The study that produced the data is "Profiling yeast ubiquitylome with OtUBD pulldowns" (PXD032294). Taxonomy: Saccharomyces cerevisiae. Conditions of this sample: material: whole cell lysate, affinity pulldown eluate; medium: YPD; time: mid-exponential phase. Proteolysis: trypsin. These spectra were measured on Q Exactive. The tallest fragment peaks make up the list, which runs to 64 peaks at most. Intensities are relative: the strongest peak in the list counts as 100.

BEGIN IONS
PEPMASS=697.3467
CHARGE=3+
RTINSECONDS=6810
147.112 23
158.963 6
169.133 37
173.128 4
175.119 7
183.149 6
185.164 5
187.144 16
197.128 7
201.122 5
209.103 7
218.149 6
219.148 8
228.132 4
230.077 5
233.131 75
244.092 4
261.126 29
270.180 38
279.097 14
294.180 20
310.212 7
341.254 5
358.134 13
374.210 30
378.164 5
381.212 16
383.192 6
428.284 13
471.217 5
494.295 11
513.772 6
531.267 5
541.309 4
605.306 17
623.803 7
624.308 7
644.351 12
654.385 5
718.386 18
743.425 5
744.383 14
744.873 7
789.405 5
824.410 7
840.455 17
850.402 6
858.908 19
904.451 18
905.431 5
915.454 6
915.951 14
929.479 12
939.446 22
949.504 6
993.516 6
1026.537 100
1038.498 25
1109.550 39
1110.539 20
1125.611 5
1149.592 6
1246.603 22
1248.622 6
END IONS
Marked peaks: {"147.112": "y1", "173.128": "internal-LS-28", "197.128": "b2-64", "201.122": "internal-LS", "209.103": "internal-HA", "228.132": "internal-IN", "230.077": "internal-ND", "233.131": "a2", "244.092": "internal-NE", "261.126": "b2", "294.180": "y2", "310.212": "b3-64", "358.134": "internal-NDGA", "374.210": "b3", "381.212": "y3", "494.295": "y4", "623.803": "y11(2+)", "624.308": "y11(2+) 13C", "744.383": "y14(2+)", "824.410": "y7", "850.402": "y16-17(2+)", "858.908": "y16(2+)", "915.454": "y17(2+)", "915.951": "y17(2+) 13C", "939.446": "y8", "1038.498": "y9", "1109.550": "y10", "1246.603": "y11"}
Proposed peptide: M[+15.9949]LINDGAIHAVDSNELSFK
Conf.: 99%
PTMs: oxidation on M1; Calculated monoisotopic mass: 2089.0150 Da; Precursor mass error: +1.6 ppm; Matched intensity: 49%; Bond coverage: 12 of 18; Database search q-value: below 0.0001; Source protein: Elongation factor G, mitochondrial (MEF1, P25039); Position in protein: 628-646; Taxon: Saccharomyces cerevisiae; Residues the ladder does not order: M1-L2, N4-D5, G6-I8, S13-E15